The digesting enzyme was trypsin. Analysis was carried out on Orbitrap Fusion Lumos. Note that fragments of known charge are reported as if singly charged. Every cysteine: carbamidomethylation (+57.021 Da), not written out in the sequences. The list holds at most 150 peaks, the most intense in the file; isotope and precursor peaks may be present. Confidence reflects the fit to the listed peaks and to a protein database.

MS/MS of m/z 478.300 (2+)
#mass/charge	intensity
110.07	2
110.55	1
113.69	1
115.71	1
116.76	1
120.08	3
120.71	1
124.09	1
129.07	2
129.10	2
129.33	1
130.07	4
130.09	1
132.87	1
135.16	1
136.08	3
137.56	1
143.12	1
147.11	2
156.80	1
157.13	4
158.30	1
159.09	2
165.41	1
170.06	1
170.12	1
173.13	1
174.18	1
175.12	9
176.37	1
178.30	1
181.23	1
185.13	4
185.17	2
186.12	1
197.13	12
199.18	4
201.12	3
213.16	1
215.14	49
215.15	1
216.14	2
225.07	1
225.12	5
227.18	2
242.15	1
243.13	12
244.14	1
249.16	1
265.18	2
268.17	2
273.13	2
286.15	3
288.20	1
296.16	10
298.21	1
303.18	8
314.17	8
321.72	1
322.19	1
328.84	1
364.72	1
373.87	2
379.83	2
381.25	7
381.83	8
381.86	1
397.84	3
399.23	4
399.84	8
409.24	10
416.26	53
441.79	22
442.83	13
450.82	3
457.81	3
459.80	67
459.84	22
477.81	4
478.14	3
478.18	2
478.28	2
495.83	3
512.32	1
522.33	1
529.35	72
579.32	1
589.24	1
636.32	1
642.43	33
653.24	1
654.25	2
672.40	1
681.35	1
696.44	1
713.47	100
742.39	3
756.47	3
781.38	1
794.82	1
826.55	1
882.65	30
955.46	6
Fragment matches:
157.13  internal IA-CO
175.12  y1
185.13  internal IA
199.18  internal LI-CO
215.14  a2
216.14  a2 M+1
225.12  b2-H2O
227.18  internal LI
242.15  internal LQ
243.13  b2
244.14  b2 M+1
265.18  y4++
286.15  y2-NH3
296.16  b3-H2O
298.21  internal IAL
303.18  y2
314.17  b3
321.72  y5++
399.23  y3-NH3
409.24  b4-H2O
416.26  y3
512.32  y4-NH3
522.33  b5-H2O
529.35  y4
642.43  y5
696.44  y6-NH3
713.47  y6
826.55  y7
Best hit: EIALILQR
Confidence: 0.35
Other possibilities: EIALLIQR - 0.30; EIALLLQR - 0.30
Precursor neutral mass: 954.585 Da